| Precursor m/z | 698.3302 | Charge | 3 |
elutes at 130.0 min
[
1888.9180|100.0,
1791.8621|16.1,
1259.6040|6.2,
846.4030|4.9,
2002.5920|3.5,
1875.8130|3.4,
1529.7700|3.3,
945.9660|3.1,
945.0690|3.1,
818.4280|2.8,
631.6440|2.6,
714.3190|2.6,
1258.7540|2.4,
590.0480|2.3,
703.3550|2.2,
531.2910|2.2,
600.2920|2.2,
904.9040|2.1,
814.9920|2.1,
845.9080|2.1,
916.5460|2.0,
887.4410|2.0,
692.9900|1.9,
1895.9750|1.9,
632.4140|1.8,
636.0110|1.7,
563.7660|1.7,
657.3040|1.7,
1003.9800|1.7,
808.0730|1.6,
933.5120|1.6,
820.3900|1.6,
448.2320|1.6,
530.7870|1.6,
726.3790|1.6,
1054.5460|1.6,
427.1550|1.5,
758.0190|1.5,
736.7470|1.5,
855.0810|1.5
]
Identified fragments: y8 2+ (530.7870); y14 2+ (845.9080); y15 +T (1791.8621); y16 +P (1888.9180); y15-H2O 2+ (887.4410)
Possible sequences:
1) GFPTDATLDDIKEWLEDK [60%]
2) anything else [40%]
Precursor neutral mass: 2091.969 Da

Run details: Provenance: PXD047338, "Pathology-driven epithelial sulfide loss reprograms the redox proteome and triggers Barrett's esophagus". This one is from Homo sapiens. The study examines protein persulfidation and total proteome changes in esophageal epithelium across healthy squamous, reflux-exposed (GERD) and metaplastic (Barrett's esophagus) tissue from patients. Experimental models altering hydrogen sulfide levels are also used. The sample: material: esophageal biopsy. Digestion: trypsin. Instrument: timsTOF Pro 2.